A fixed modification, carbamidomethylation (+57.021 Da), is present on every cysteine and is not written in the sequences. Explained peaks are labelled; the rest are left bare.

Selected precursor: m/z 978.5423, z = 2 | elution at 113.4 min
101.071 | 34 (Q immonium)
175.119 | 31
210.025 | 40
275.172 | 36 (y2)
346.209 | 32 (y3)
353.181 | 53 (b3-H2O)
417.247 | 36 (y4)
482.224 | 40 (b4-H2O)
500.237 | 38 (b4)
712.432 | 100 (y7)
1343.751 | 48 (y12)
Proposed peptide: ELQELNELFKPVVAAQK
Reliability: 90%
Modified residues: none | Molecular formula: C89H146N22O27 | Calculated mass: 1955.0728 Da | Error: -1.4 ppm | Bond coverage: 6 of 16 | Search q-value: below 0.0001 | Protein: Zinc finger CCCH domain-containing protein 15 (ZC3H15, Q8WU90) | Neutral mass: 1955.070 Da | Order not fixed by the main ion series: E1-E4, N6-K10, P11-V13, Q16-K17

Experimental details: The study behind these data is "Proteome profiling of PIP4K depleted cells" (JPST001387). The analysed material came from Homo sapiens. Sample details: strain: U2OS; material: cells. The digestion used trypsin. Measurements were performed with Q Exactive as the instrument.